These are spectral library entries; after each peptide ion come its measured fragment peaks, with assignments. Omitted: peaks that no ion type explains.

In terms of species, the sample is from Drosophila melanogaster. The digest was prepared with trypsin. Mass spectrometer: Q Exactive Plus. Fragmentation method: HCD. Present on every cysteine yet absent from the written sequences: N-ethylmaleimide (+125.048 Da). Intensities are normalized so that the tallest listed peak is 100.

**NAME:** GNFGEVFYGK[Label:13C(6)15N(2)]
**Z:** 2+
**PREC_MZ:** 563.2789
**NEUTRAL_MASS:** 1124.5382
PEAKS
{84.045, 15} imm(E-H2O),{102.055, 21} imm(E),{120.081, 100} imm(F),{136.076, 35} imm(Y),{137.117, 29} y1-H2O
{155.045, 16} b2-NH3,{155.127, 19} y1,{172.072, 61} b2,{212.149, 33} y2,{302.114, 7} b3-NH3
{319.140, 8} b3,{359.136, 14} b4-NH3,{375.212, 32} y3,{477.745, 8} y8++,{522.281, 31} y4
{621.349, 33} y5,{750.393, 19} y6,{807.413, 64} y7,{954.481, 26} y8
END
Probability: 99%

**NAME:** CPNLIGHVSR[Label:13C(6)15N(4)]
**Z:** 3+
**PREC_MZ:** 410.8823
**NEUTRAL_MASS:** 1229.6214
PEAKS
{86.097, 100} imm(L/I),{110.072, 46} imm(H),{185.127, 39} y1,{200.139, 31} int NL-CO,{201.069, 58} a1
{212.103, 29} int PN,{228.134, 19} int NL,{254.647, 35} y4++,{272.159, 29} y2,{283.158, 46} y5++
{298.122, 19} a2,{325.187, 21} int PNL,{326.117, 19} b2,{334.862, 85} y9+++,{339.700, 33} y6++
{371.228, 58} y3,{396.242, 23} y7++,{404.878, 38} precursor-H2O+++,{440.160, 15} b3,{444.750, 8} y8-NH3++
{453.263, 35} y8++,{493.277, 9} y9-NH3++,{501.790, 48} y9++,{508.284, 16} y4,{525.251, 7} a4
{535.233, 9} b4-H2O,{553.245, 10} b4,{565.308, 97} y5,{678.392, 45} y6,{791.476, 12} y7
{905.517, 7} y8
END
Probability: 99%